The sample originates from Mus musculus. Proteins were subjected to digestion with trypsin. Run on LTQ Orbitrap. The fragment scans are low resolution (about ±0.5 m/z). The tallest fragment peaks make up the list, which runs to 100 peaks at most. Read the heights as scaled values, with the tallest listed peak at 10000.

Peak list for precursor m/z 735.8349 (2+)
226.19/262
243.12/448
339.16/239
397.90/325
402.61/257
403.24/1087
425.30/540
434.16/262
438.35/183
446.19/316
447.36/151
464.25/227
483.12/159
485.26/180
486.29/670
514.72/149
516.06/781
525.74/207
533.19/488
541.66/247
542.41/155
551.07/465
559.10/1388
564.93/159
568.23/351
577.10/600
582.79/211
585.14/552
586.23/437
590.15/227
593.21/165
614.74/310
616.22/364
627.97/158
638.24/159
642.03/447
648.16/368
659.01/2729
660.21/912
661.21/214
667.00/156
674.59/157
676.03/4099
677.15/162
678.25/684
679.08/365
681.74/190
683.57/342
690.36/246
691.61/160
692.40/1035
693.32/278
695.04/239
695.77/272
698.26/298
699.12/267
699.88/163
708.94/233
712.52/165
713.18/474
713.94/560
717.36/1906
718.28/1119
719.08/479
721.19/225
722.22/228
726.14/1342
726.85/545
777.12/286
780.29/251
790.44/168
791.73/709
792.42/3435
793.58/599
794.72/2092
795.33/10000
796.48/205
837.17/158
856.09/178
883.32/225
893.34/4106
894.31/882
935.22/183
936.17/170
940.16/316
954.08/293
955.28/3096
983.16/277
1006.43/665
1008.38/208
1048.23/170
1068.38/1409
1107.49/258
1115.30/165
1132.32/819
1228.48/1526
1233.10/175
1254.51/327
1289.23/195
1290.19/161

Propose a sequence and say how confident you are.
{"NQC[Carbamidomethyl]LC[Carbamidomethyl]PPDFTGR[Label:13C(6)]": "99%"}

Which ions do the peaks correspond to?
* 243.12 = b2
* 339.16 = y3
* 486.29 = y4
* 516.06 = b4
* 614.74 = y10²⁺
* 648.16 = a5
* 659.01 = b5-NH3
* 660.21 = b5-NH3 iso1
* 676.03 = b5
* 677.15 = b5 iso1
* 698.26 = y6
* 795.33 = y7
* 796.48 = y7 iso1
* 955.28 = y8
* 1068.38 = y9
* 1132.32 = b9
* 1228.48 = y10